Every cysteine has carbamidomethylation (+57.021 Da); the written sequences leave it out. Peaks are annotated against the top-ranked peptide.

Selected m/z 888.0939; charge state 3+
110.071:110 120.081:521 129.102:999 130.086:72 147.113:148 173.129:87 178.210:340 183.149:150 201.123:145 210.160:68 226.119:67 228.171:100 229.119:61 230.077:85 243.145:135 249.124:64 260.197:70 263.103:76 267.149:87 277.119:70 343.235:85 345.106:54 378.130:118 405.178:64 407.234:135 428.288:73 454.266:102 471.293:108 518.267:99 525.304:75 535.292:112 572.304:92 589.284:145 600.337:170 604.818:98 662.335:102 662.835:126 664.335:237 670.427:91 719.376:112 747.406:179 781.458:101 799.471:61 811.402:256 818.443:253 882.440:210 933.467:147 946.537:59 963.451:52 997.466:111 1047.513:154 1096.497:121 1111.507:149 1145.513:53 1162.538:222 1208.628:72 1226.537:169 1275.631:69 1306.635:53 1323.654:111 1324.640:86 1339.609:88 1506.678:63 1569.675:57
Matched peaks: 147.113 y1+ +K, 260.197 y2+ +I, 407.234 y3+ +M[Oxidation], 535.292 y4+ +Q, 664.335 y5+ +E, 811.402 y6+ +F, 882.440 y7+ +A, 997.466 y8+ +D, 1111.507 y9+ +N, 1226.537 y10+ +D, 1339.609 y11+ +L, 1569.675 y13+ +DD, 228.171 b2+ +KV, 428.288 b4+ +SI, 670.427 b6+ +NK, 799.471 b7+ +E, 946.537 b8+ +F, 1208.628 b10+ +FD, 604.818 b10++, 1323.654 b11+ +D, 662.335 b11++, 129.102 y1-H2O+, 130.086 y1-NH3+, 343.235 y3-CH4SO+, 471.293 y4-CH4SO+, 518.267 y4-NH3+, 600.337 y5-CH4SO+, 747.406 y6-CH4SO+, 818.443 y7-CH4SO+, 933.467 y8-CH4SO+, 1047.513 y9-CH4SO+, 1162.538 y10-CH4SO+, 1275.631 y11-CH4SO+, 210.160 b2-H2O+, 525.304 b5-NH3+, 781.458 b7-H2O+, 1306.635 b11-NH3+, 173.129 int. SI-CO, 201.123 int. SI, 229.119 int. DL, 230.077 int. DN, 243.145 int. NK, 249.124 int. EF-CO, 263.103 int. FD, 277.119 int. EF, 345.106 int. DND, 378.130 int. FDD, 405.178 int. FEQ, 120.081 imm. F, 662.835 b11++ isotope, 1324.640 b11+ isotope
Candidate: KVSINKEFFDDLDNDAFEQM[Oxidation]IK - 99%
Modified residues: oxidation on M20
Formula: C118H180N28O40S
Monoisotopic mass: 2661.2632 Da
Explained intensity: 83%
Measured neutral mass: 2661.260 Da
Residues the ladder does not order: K1-V2, S3-I4, N5-K6

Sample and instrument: Sample: Borreliella burgdorferi. Sample details: run type: fraction series; strain: B31-5A4; extract: total proteome, high pH reversed-phase fractionation; fraction: fraction 3.